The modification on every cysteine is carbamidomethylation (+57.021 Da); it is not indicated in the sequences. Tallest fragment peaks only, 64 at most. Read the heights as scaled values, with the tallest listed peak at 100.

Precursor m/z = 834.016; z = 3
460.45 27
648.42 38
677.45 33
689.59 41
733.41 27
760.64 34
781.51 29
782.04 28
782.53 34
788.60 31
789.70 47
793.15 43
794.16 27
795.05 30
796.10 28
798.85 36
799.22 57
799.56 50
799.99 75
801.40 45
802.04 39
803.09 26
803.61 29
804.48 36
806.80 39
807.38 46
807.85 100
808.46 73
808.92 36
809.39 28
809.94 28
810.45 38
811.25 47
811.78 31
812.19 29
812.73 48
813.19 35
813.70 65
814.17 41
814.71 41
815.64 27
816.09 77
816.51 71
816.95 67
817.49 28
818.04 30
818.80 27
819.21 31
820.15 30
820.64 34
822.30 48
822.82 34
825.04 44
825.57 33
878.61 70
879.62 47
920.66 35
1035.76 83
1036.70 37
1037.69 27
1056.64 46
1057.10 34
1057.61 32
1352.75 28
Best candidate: NADM[+15.9949]AEDM[+15.9949]QQDAIDCATQALEK
ID confidence: high, 90%
Alternatives: none
Mods: oxidation on M4 and oxidation on M8; Theoretical neutral mass: 2499.0200 Da; Precursor neutral mass: 2499.026 Da; Stretches of unproven order: N1-E6, D7-I13, T17-Q18, L20-K22
Peak annotations: y4 460.45; b6 648.42; y6 689.59; b13++ 733.41; y7 760.64; b14-H2O++ 782.04; y8 920.66; b19++ 1056.64

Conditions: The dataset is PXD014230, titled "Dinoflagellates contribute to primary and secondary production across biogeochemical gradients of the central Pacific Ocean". Sample conditions: organism: marine plankton community; material: particulate biomass on filter; setting: 300 m depth; station: 5. Protease: trypsin. Mass spectrometer: Orbitrap Fusion. Low-resolution MS/MS; allow 0.5 m/z on fragment masses.